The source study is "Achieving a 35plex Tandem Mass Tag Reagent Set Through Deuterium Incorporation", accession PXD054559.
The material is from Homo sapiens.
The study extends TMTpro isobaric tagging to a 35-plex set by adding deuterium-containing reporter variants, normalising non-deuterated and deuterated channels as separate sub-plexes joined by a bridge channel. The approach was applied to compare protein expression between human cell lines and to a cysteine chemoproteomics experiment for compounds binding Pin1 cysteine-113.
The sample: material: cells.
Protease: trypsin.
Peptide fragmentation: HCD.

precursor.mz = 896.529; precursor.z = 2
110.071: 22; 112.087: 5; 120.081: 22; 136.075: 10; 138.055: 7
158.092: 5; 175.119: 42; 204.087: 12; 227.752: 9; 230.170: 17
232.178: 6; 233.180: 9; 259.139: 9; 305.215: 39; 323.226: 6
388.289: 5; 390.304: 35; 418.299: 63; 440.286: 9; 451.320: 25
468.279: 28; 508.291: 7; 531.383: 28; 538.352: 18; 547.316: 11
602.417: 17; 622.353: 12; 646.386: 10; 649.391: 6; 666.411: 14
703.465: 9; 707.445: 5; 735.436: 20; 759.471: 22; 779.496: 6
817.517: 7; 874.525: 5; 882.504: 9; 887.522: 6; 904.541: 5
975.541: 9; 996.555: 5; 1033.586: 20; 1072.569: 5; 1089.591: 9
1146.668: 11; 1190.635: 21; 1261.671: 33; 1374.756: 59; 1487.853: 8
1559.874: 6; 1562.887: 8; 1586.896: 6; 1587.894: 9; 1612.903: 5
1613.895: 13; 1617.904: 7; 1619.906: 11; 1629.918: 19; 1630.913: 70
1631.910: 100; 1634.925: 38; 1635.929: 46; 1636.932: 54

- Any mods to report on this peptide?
  Yes, the peptide carries a TMTpro tag on the N-terminus.

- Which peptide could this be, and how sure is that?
  [+304.2071]-ILATNSELVGTLTR (very high)

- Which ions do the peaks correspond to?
  112.09 is imm R-NH3, 158.09 is y1-NH3, 175.12 is y1, 259.14 is y2-NH3, 305.22 is whole tag, 390.30 is a1, 418.30 is b1, 531.38 is b2, 547.32 is y5, 602.42 is b3, 646.39 is y6, 703.47 is b4, 759.47 is y7, 887.52 is parent-H2O++, 904.54 is b6, 975.54 is y9, 1033.59 is b7, 1072.57 is y10-NH3, 1089.59 is y10, 1146.67 is b8, 1190.64 is y11, 1261.67 is y12, 1374.76 is y13

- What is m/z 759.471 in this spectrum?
  The signal at m/z 759.471 is annotated y7: the last 7 residues (LVGTLTR), charge 1+.

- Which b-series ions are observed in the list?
  b1, b2, b3, b4, b6, b7 and b8.